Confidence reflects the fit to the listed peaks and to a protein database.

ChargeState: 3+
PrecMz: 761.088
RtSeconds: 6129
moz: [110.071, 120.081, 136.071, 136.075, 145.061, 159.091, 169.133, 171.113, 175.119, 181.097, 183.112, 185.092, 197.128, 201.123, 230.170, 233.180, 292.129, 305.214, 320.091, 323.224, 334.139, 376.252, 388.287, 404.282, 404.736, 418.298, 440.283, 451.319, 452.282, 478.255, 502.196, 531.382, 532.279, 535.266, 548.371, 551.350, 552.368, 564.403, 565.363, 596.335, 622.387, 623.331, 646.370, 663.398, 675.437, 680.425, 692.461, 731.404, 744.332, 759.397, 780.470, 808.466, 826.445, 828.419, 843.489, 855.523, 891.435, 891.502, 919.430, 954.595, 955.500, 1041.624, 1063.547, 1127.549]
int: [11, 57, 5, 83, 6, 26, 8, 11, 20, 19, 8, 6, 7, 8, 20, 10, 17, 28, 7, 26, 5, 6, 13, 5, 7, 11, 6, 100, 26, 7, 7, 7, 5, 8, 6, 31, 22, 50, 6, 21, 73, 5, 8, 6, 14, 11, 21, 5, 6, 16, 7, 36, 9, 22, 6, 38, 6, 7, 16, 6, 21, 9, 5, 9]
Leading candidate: [TMTpro]-FVAWM[Oxidation]N[Deamidated]GLSVYQIK[TMTpro] (prob. 95%)
Modified residues: a TMTpro tag on the N-terminus, oxidation on M5, deamidation on N6 and a TMTpro tag on K14; Molecular formula: C95[13C]14H167N19[15N]4O27S; Share of listed intensity explained: 64%; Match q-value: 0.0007; From protein: Cytoplasmic dynein 1 heavy chain 1 (DYNC1H1, Q14204); Position in protein: 2949-2962; Residues whose order the peaks leave open: N6-G7
Fragment matches: 120.081 immonium F, 136.075 immonium Y, 159.091 immonium W, 171.113 internal VA, 183.112 internal LS-H2O, 201.123 internal LS, 292.129 internal YQ, 305.214 cleaved tag, 320.091 internal M[Oxidation]N[Deamidated]G, 451.319 y1, 452.282 b1, 551.350 b2, 564.403 y2, 622.387 b3, 675.437 y3-NH3, 692.461 y3, 780.470 a4, 808.466 b4, 855.523 y4, 891.502 b5-CH4SO, 954.595 y5, 955.500 b5, 1041.624 y6, 1063.547 b7-CH4SO, 1127.549 b7

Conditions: The analysed material came from Homo sapiens. Proteins were subjected to digestion with trypsin. Fragmentation: HCD; instrument: Orbitrap Exploris 480.